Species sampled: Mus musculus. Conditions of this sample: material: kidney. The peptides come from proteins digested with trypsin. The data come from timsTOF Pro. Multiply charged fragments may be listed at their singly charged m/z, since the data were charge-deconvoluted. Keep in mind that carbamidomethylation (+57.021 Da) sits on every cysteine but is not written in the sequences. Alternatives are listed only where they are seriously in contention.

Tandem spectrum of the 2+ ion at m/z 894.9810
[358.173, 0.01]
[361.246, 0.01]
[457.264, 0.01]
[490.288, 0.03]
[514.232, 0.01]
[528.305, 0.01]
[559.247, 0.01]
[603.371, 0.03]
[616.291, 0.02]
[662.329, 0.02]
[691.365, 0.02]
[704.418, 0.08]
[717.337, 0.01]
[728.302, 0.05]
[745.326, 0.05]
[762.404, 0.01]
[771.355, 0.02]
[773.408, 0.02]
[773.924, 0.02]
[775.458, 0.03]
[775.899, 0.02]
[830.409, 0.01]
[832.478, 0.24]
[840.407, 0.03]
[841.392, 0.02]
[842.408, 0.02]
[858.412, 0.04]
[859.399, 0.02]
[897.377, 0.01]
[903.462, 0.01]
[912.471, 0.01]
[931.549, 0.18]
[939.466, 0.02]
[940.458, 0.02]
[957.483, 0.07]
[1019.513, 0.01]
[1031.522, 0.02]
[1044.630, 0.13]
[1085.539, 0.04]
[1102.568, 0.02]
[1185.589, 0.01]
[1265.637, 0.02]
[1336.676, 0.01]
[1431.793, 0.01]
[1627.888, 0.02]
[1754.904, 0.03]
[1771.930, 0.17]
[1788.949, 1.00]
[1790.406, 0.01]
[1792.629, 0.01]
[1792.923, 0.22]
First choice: GSVNSNWIVGATLEK[+86.0368]K
Confidence: 90%
Mods: hydroxyisobutyrylation on K15 | Calculated mass: 1787.9418 Da | Mass error: +3.2 ppm | Matched intensity: 72% | Protein: Mitochondrial import receptor subunit TOM40 homolog (Tomm40, Q9QYA2) | Protein's organism: Mus musculus | Neutral mass: 1787.947 Da
Peak annotations:
358.173  b(4)+
361.246  y(2)+
457.264  internal LEK[+86.0368]
490.288  y(3)+
559.247  b(6)+
603.371  y(4)+
704.418  y(5)+
717.337  a(7)+
728.302  b(7)-NH3+
745.326  b(7)+
775.458  y(6)+
832.478  y(7)+
840.407  b(8)-H2O+
841.392  b(8)-NH3+
858.412  b(8)+
931.549  y(8)+
939.466  b(9)-H2O+
940.458  b(9)-NH3+
957.483  b(9)+
1044.630  y(9)+
1085.539  b(11)+
1431.793  y(12)+
1788.949  parent+